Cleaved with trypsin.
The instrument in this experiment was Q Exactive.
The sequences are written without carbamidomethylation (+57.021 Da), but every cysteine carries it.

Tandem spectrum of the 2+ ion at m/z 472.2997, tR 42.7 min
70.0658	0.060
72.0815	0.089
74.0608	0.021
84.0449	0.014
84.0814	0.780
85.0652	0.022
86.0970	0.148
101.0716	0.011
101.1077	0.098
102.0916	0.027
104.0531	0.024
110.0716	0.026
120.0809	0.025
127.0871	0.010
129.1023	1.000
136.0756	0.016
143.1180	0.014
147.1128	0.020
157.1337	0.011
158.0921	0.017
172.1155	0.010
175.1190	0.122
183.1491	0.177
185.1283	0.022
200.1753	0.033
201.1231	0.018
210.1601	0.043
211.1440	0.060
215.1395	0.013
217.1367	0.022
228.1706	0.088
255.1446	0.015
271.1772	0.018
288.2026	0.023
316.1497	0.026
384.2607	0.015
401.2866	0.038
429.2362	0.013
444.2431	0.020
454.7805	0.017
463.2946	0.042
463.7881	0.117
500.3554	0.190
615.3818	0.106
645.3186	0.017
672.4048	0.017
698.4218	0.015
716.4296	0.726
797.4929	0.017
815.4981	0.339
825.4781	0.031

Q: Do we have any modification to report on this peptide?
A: No.

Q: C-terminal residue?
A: Arginine, R.

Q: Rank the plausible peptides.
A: KVTDVLLR
Certainty: very high, 99%

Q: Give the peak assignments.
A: 84.0814 [K-NH3 immonium]; 716.4296 [y6]; 815.4981 [y7]; 500.3554 [y4]; 86.0970 [L/I immonium]; 175.1190 [y1]; 463.7881 [precursor-NH3^2]; 615.3818 [y5]; 101.1077 [a1]; 72.0815 [V immonium]; 228.1706 [b2]; 211.1440 [b2-NH3]; 210.1601 [b2-H2O]; 463.2946 [precursor-H2O^2]; 401.2866 [y3]; 200.1753 [a2]; 316.1497 [internal VTD]; 288.2026 [y2]; 74.0608 [T immonium]; 444.2431 [b4]; 201.1231 [internal VT]; 271.1772 [y2-NH3]; 797.4929 [y7-H2O]; 158.0921 [y1-NH3]; 698.4218 [y6-H2O]; 384.2607 [y3-NH3]; 429.2362 [internal TDVL]

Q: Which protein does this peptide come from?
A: Aminotransferase (aatA, A0A9W6LRY8, Methylocystis echinoides), residues 188 to 195; it is shared, with other genes numbering 2.

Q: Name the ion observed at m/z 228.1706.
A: m/z 228.1706 is b2: the first 2 residues (KV), charge 1+.

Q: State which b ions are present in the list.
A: b2 and b4.

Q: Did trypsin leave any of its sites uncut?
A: Uncut after K1; total 1.